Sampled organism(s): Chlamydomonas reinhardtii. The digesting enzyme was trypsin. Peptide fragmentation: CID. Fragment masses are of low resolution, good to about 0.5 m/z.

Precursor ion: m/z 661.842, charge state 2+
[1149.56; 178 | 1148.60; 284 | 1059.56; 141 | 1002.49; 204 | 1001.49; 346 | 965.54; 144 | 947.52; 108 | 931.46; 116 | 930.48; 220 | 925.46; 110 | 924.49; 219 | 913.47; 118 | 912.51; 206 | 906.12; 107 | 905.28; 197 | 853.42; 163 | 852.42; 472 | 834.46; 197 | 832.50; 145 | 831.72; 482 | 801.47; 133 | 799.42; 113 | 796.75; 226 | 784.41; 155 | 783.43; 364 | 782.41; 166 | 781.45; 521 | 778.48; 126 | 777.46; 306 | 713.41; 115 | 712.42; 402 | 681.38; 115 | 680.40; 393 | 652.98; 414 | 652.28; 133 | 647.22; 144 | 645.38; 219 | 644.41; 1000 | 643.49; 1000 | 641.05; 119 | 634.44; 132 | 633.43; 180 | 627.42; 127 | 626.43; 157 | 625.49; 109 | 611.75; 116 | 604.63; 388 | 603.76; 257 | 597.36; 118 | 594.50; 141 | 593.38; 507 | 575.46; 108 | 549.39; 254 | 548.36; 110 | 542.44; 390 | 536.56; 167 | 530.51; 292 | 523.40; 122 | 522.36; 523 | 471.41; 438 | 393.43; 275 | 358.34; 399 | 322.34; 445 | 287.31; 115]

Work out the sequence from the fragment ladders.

For the precursor at m/z 661.842 in charge state 2+, the neutral mass is 1321.669 Da.

y series (read from the C-terminus; start 19.018, water plus a proton):
y2 322.34: +303.32 = a gap that may be F + R, or M(+15.99) + R (this step gives no order)
y3 393.43: +71.09 = A
y4 522.36: +128.93 = E
y5 593.38: +71.02 = A
y6 680.40: +87.02 = S
y7 781.45: +101.05 = T
y8 852.42: +70.97 = A
y9 965.54: +113.12 = L/I
Between the last y ion and the whole peptide (MH+): 357.14 = a gap, not read here

b ladder (N-terminus first), start = proton (1.007):
b? 287.31: +286.30 = a gap, not read here
b? 358.34: +71.03 = A
b? 471.41: +113.07 = L/I
b? 542.44: +71.03 = A
b? 643.49: +101.05 = T
b? 801.47: +157.98 = a gap that may be A + S, or G + T (this step gives no order)
b? 930.48: +129.01 = E
b? 1001.49: +71.01 = A
b? 1148.60: +147.11 = F
Taking water and the last b ion from MH+ leaves 156.07 = R

Partial sequence: <gap 286.30>ALATSAEAFR. Leu and Ile weigh the same, so both are written L.

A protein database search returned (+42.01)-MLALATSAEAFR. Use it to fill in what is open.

286.30 Da is (+42.01)-ML, whose residues add up to 286.135.
The peptide's calculated mass is 1321.670 Da.

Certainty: confident, 99%
Ion assignments:
287.31 b2
322.34 y2
358.34 b3
393.43 y3
471.41 b4
522.36 y4
523.40 y4 iso1
542.44 b5
575.46 y11 2+ or y5-H2O
593.38 y5
594.50 y5 iso1
625.49 b6-H2O
643.49 b6
652.98 prec-H2O 2+
680.40 y6
681.38 y6 iso1
712.42 b7-H2O
713.41 b7-H2O iso1
781.45 y7
782.41 y7 iso1
783.43 b8-H2O
784.41 b8-H2O iso1
801.47 b8
834.46 y8-H2O
852.42 y8
853.42 y8 iso1
912.51 b9-H2O
913.47 b9-H2O iso1
930.48 b9
931.46 b9 iso1
965.54 y9
1001.49 b10
1002.49 b10 iso1
1148.60 b11